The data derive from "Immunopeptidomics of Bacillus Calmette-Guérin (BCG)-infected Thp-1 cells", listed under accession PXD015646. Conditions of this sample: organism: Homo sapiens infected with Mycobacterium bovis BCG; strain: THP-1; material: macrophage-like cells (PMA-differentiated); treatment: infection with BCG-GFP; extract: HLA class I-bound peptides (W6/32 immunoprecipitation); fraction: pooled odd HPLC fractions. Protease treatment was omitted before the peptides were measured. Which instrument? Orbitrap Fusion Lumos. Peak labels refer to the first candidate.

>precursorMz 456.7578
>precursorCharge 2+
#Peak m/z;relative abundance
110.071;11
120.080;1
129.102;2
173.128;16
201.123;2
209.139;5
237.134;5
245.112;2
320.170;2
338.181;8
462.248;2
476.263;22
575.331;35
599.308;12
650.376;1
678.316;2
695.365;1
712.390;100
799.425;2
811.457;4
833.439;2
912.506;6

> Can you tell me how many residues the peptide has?
Residue count: 8.

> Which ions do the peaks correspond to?
476.263 → y4
575.331 → y5
712.390 → y6
811.457 → y7
201.123 → b2
338.181 → b3
650.376 → b6
695.365 → y6-NH3
320.170 → b3-H2O
173.128 → a2
912.506 → precursor
209.139 → int(VH-CO)
237.134 → int(VH)
110.071 → H immonium

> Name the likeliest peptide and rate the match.
#1 TVHVGRML (0.99)

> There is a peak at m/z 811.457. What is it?
m/z 811.457 is assigned as y7, that is, the last 7 residues (VHVGRML), charge 1+.

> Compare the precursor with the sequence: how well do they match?
Using the theoretical m/z of 456.7578, one obtains an error of -0.1 ppm.

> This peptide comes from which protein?
Leucine-rich repeat-containing protein 34 (LRRC34, Q8IZ02, Homo sapiens), residues 255 to 262.

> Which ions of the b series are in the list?
b2, b3 and b6.